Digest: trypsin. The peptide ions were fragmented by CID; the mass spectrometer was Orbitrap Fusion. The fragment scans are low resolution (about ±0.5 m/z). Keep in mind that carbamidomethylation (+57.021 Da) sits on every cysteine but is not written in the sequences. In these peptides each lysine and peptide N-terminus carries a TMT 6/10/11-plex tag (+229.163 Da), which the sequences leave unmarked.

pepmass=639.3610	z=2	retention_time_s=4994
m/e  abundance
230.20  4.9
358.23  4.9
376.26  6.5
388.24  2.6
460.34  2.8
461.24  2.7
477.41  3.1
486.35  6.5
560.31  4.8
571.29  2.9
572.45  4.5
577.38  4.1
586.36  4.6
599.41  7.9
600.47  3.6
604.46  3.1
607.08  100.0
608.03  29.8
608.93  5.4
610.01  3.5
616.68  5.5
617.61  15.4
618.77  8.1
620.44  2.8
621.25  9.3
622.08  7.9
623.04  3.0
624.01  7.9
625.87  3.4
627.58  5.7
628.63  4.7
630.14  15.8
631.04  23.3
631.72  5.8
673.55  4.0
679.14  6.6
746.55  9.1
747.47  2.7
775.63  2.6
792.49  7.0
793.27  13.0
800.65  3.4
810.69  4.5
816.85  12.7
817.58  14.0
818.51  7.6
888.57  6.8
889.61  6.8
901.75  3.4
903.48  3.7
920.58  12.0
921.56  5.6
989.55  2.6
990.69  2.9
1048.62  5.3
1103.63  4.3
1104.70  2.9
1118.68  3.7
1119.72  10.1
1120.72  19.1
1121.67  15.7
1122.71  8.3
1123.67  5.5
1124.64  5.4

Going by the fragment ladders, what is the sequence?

The neutral mass is 1276.707 Da for the 2+ precursor at m/z 639.3610.

We read the b series from the N-terminus, starting from a proton (1.007):
b1 358.23: +357.22 = Q with the terminal +229.16
b2 486.35: +128.12 = Q
b3 599.41: +113.06 = L/I
b4 746.55: +147.14 = F
b5 817.58: +71.03 = A
b6 888.57: +70.99 = A
b7 989.55: +100.98 = T
b8 1103.63: +114.08 = N
Step from the final b ion to the whole peptide (MH+ - H2O): 156.07 = R

Result: QQLFAATNR, 1276.709 Da (calculated). The steps do not tell L from I, so the letters chosen there are not shown by the ladders.

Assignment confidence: 99%
Matched peaks: b5 (817.58), y8 (920.58), b4 (746.55), b3 (599.41), b5+i (818.51), y7 (792.49), b6 (888.57), b2 (486.35), y8+i (921.56), b1 (358.23), b8 (1103.63), y8-NH3 (903.48), b3+i (600.47), b8+i (1104.70), b4+i (747.47), b7 (989.55)